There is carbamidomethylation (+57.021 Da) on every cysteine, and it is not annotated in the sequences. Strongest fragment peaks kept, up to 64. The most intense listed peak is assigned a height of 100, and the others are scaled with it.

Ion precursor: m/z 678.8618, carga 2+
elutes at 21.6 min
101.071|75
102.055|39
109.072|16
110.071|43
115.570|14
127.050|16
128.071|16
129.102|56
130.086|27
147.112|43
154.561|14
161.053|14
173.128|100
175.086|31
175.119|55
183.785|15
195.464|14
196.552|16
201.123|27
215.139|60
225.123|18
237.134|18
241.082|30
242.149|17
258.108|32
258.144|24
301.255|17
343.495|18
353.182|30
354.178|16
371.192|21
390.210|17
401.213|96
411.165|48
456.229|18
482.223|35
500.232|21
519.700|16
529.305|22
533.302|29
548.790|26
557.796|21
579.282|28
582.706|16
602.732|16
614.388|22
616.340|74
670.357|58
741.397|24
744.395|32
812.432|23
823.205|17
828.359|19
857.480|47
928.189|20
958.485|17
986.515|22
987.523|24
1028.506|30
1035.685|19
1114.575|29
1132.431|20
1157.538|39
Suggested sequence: EIQELQSKPER (prob. 0.99)
Modifications: none
Calculated monoisotopic mass: 1355.7045 Da
Error: +3.4 ppm
Share of listed intensity explained: 40%
Bonds covered: 8 of 10
Organism: Sparus aurata
Order not fixed by the main ion series: E1-I2, P9-E10
Ions assigned:
ion	m/z
y3	401.21
immonium Q	101.07
y5	616.34
a2	215.14
y1	175.12
y7	857.48
a1	102.06
b4-H2O	482.22
y6	744.40
b3-H2O	353.18
y9	1114.58
y9-H2O++	548.79
y8 iso1	987.52
y8	986.52
y4	529.31
b3	371.19
b4	500.23
y9++	557.80
b2-H2O	225.12
Probably mixed in: TVESEAAHGTVTR (2+, m/z 679.34): b2 201.12, y5 533.30, y6 670.36, y7 741.40, y8 812.43, y10 1028.51

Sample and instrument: Sample species: Sparus aurata. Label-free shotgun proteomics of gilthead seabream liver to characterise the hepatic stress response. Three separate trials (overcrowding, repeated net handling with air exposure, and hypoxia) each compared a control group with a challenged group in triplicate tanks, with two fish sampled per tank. Cleaved with trypsin. Mass spectrometer used: Q Exactive.